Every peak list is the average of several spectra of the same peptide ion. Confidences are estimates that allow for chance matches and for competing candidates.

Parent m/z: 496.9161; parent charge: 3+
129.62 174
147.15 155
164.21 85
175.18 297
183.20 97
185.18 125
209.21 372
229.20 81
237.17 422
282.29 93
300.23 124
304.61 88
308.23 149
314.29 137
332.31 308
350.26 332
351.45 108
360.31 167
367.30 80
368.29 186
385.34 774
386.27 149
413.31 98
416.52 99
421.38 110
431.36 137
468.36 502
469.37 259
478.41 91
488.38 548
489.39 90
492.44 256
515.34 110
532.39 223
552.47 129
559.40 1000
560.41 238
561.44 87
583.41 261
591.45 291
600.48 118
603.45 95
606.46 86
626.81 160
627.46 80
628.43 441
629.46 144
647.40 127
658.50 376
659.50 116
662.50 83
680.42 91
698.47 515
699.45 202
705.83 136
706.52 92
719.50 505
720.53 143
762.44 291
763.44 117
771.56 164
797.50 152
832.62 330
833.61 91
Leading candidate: HVIFMVDDM[+15.9949]PIR (very strong)
Modifications: oxidation on M9
Elemental formula: C66H105N17O18S2
Monoisotopic mass: 1487.7265 Da
Intensity explained: 35%
Backbone bonds with an ion: 8 of 11
Peaks accounted for:
129.62 174 "?"
147.15 155 "?"
164.21 85 "?"
175.18 297 "y1"
183.20 97 "?"
185.18 125 "?"
209.21 372 "a2"
229.20 81 "?"
237.17 422 "b2"
282.29 93 "?"
300.23 124 "?"
304.61 88 "?"
308.23 149 "?"
314.29 137 "?"
332.31 308 "b3-H2O"
350.26 332 "b3"
351.45 108 "b3 isotope"
360.31 167 "?"
367.30 80 "y3-H2O"
368.29 186 "y3-NH3"
385.34 774 "y3"
386.27 149 "y3 isotope"
413.31 98 "?"
416.52 99 "?"
421.38 110 "?"
431.36 137 "y7++"
468.36 502 "?"
469.37 259 "?"
478.41 91 "?"
488.38 548 "?"
489.39 90 "?"
492.44 256 "?"
515.34 110 "y4-NH3"
532.39 223 "y4"
552.47 129 "?"
559.40 1000 "?"
560.41 238 "?"
561.44 87 "?"
583.41 261 "?"
591.45 291 "?"
600.48 118 "?"
603.45 95 "?"
606.46 86 "?"
626.81 160 "y10++"
627.46 80 "?"
628.43 441 "b5"
629.46 144 "b5 isotope"
647.40 127 "y5"
658.50 376 "?"
659.50 116 "?"
662.50 83 "?"
680.42 91 "?"
698.47 515 "?"
699.45 202 "?"
705.83 136 "?"
706.52 92 "?"
719.50 505 "?"
720.53 143 "?"
762.44 291 "y6"
763.44 117 "y6 isotope"
771.56 164 "?"
797.50 152 "?"
832.62 330 "?"
833.61 91 "?"

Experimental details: Sample species: Zea mays. Frag. method: HCD. Fragment m/z values are accurate only to about 0.5.